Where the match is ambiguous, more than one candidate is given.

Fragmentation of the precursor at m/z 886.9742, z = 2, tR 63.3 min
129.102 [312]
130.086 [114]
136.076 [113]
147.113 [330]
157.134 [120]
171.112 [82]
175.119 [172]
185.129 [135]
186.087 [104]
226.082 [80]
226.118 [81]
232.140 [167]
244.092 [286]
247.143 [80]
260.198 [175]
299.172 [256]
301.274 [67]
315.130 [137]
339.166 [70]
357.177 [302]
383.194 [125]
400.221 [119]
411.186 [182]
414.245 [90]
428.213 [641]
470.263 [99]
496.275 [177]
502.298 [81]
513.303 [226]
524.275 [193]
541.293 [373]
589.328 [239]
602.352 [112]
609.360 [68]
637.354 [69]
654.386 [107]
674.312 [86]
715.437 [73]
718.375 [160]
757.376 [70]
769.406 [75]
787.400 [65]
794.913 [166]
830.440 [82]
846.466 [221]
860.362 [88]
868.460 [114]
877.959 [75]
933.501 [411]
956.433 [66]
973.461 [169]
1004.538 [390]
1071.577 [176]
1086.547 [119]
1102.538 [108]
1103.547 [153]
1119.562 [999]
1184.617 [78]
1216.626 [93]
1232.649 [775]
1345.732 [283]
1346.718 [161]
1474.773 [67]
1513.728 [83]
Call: LANELIDASKESGNAIK
Probability: 99%
Runners-up: nothing close
Elemental formula: C75H129N21O28; Precursor error: +1.3 ppm; Backbone bonds with an ion: 14 of 16; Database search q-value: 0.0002; Neutral mass: 1771.934 Da; Order not fixed by the main ion series: G13-A15
Peaks accounted for:
| m/z | ion |
|---|---|
| 147.113 | y1 |
| 260.198 | y2 |
| 502.298 | y5 |
| 589.328 | y6 |
| 718.375 | y7 |
| 846.466 | y8 |
| 933.501 | y9 |
| 1004.538 | y10 |
| 1119.562 | y11 |
| 1232.649 | y12 |
| 1345.732 | y13 |
| 1474.773 | y14 |
| 794.913 | y15^2 |
| 830.440 | y16^2 |
| 185.129 | b2 |
| 299.172 | b3 |
| 428.213 | b4 |
| 541.293 | b5 |
| 654.386 | b6 |
| 769.406 | b7 |
| 1184.617 | b11 |
| 1513.728 | b15 |
| 757.376 | b15^2 |
| 129.102 | y1-H2O |
| 130.086 | y1-NH3 |
| 1102.538 | y11-NH3 |
| 411.186 | b4-NH3 |
| 524.275 | b5-NH3 |
| 637.354 | b6-NH3 |
| 157.134 | a2 |
| 400.221 | a4 |
| 513.303 | a5 |
| 877.959 | parent-H2O^2 |
| 186.087 | AN internal |
| 226.082 | NE-H2O internal |
| 244.092 | NE internal |
| 315.130 | ANE internal |
| 339.166 | NEL-H2O internal |
| 357.177 | NEL internal |
| 470.263 | NELI internal |

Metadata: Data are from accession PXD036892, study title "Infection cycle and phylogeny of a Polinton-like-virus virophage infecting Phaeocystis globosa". Conditions of this sample: method: Q Exactive HF. The digesting enzyme was trypsin. The data were collected using HCD fragmentation.